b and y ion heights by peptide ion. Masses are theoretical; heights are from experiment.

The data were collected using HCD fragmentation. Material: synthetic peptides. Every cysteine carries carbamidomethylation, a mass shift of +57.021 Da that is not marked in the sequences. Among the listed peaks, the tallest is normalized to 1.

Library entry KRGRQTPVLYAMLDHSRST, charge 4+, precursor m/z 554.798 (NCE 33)
104.052(0.20) = imm(M)
120.066(0.15) = y1+
249.667(0.02) = b4++
294.148(0.43) = y5++
351.662(0.20) = y6++
363.199(0.05) = y3+
400.572(0.05) = b10+++
408.204(0.15) = y7++
424.251(0.05) = b11+++
450.231(0.32) = y4+
462.280(0.15) = b8++
473.724(0.10) = y8++
509.243(0.02) = y9++
518.822(0.50) = b9++
587.290(0.38) = y5+
589.654(0.05) = b15+++
600.354(0.50) = b10++
635.873(1.00) = b11++
701.393(0.50) = b12++
757.935(0.05) = b13++
815.448(0.27) = b14++
946.441(0.05) = y8+

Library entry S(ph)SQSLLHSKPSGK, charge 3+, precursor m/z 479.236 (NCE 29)
147.113(0.07) = y1+
194.613(0.01) = y4++
204.134(0.03) = y2+
291.166(0.01) = y3+
302.177(0.04) = y6++
370.706(0.20) = y7++
388.219(0.22) = y4+
427.248(0.12) = y8++
483.790(0.08) = y9++
516.314(0.05) = y5+
527.306(1.00) = y10++
591.336(0.18) = y11++
603.346(0.21) = y6+
634.852(0.20) = y12++
740.405(0.11) = y7+
853.489(0.04) = y8+

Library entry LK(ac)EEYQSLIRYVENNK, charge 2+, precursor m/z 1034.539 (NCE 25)
261.156(0.40) = y2+
284.197(0.94) = b2+
375.199(0.92) = y3+
413.239(0.40) = b3+
504.241(0.79) = y4+
542.282(0.42) = b4+
603.310(0.13) = y5+
705.345(0.14) = b5+
733.388(0.22) = b11++
766.373(0.15) = y6+
828.423(0.23) = y13++
892.944(0.16) = y14++
922.474(0.78) = y7+
977.997(0.23) = y15++
1235.674(0.51) = y10+
1302.705(0.37) = b10+
1363.733(0.46) = y11+
1526.796(0.37) = y12+
1564.837(1.00) = b12+
1655.839(0.14) = y13+
1693.880(0.67) = b13+
1784.881(0.22) = y14+

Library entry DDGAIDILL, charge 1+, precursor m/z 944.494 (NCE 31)
231.061(0.05) = b2+
245.186(0.11) = y2+
288.083(0.54) = b3+
359.120(1.00) = b4+
472.204(0.37) = b5+
587.231(0.68) = b6+
700.315(0.28) = b7+

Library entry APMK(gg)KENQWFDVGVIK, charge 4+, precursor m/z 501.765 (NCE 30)
147.113(0.22) = y1+
169.097(0.09) = b2+
180.136(0.02) = y3++
208.647(0.02) = y4++
258.181(0.05) = y5++
260.197(0.37) = y2+
300.138(0.03) = b3+
359.265(0.08) = y3+
389.229(0.02) = y7++
409.869(0.03) = b9+++
416.287(1.00) = y4+
457.232(0.03) = b7++
497.235(0.03) = b11+++
515.355(0.32) = y5+
521.261(0.13) = b8++
542.276(0.07) = b4+
614.301(0.35) = b9++
630.382(0.61) = y6+
687.835(0.06) = b10++
745.348(0.62) = b11++
777.451(0.22) = y7+
799.413(0.02) = b6+
823.393(0.02) = b13++
913.456(0.02) = b7+
963.530(0.02) = y8+
1041.515(0.04) = b8+

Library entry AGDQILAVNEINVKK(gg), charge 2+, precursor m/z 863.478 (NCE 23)
244.093(0.09) = b3+
261.156(0.26) = y1+
372.151(0.26) = b4+
389.251(0.47) = y2+
485.235(0.51) = b5+
488.319(0.12) = y3+
598.320(0.48) = b6+
602.362(0.39) = y4+
669.357(0.46) = b7+
677.906(0.03) = y11++
715.446(0.20) = y5+
741.936(0.10) = y12++
768.425(0.44) = b8+
799.449(0.07) = y13++
827.960(0.04) = y14++
844.489(0.19) = y6+
882.468(0.06) = b9+
958.532(0.98) = y7+
1011.511(0.13) = b10+
1057.600(0.67) = y8+
1124.595(0.16) = b11+
1128.637(1.00) = y9+
1238.638(0.06) = b12+
1241.721(0.93) = y10+
1337.706(0.27) = b13+
1354.805(0.13) = y11+
1465.801(0.06) = b14+

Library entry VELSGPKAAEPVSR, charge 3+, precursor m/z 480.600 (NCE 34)
175.119(0.13) = y1+
229.118(0.59) = b2+
229.640(0.14) = y4++
262.151(0.09) = y2+
342.202(0.03) = b3+
361.219(0.08) = y3+
429.246(0.07) = y8++
458.272(0.71) = y4+
477.772(0.20) = y9++
506.283(0.30) = y10++
549.799(0.68) = y11++
587.315(0.15) = y5+
606.341(1.00) = y12++
658.352(0.41) = y6+
670.862(0.66) = y13++
711.404(0.02) = b7+
729.389(0.51) = y7+
782.441(0.02) = b8+
853.478(0.02) = b9+
857.484(0.10) = y8+
954.537(0.07) = y9+
982.520(0.01) = b10+
1011.558(0.05) = y10+
1098.590(0.05) = y11+

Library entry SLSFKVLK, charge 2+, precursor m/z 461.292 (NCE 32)
147.113(0.18) = y1+
201.123(0.32) = b2+
260.197(0.08) = y2+
288.155(0.06) = b3+
359.265(0.14) = y3+
361.234(0.15) = y6++
417.776(0.07) = y7++
487.360(0.12) = y4+
634.429(0.18) = y5+
662.387(0.07) = b6+
721.461(1.00) = y6+
775.471(0.02) = b7+

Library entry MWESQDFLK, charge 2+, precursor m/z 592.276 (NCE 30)
147.113(0.20) = y1+
260.197(0.09) = y2+
318.127(0.38) = b2+
407.265(0.12) = y3+
447.170(0.02) = b3+
522.292(0.07) = y4+
526.756(0.07) = y8++
650.351(0.04) = y5+
737.383(0.46) = y6+
866.425(1.00) = y7+
1052.505(0.34) = y8+

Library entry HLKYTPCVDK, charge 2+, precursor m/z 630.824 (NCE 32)
147.113(0.20) = y1+
251.150(1.00) = b2+
262.140(0.17) = y2+
361.208(0.05) = y3+
557.771(0.08) = b9++
562.294(0.06) = y9++
618.292(0.49) = y5+
719.339(0.22) = y6+
882.403(0.34) = y7+
999.508(0.06) = b8+
1010.498(0.69) = y8+
1123.582(0.12) = y9+

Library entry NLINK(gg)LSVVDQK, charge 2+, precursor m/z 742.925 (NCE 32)
147.113(0.17) = y1+
228.134(1.00) = b2+
275.171(0.38) = y2+
341.218(0.47) = b3+
390.198(0.43) = y3+
455.261(0.08) = b4+
489.267(0.38) = y4+
515.798(0.08) = y8++
572.820(0.16) = y9++
588.335(0.19) = y5+
629.362(0.15) = y10++
675.367(0.72) = y6+
685.904(0.12) = y11++
697.399(0.14) = b5+
788.451(0.62) = y7+
810.483(0.07) = b6+
897.515(0.03) = b7+
996.584(0.06) = b8+
1030.589(0.31) = y8+
1095.652(0.05) = b9+
1144.632(0.82) = y9+
1210.679(0.04) = b10+
1257.716(0.32) = y10+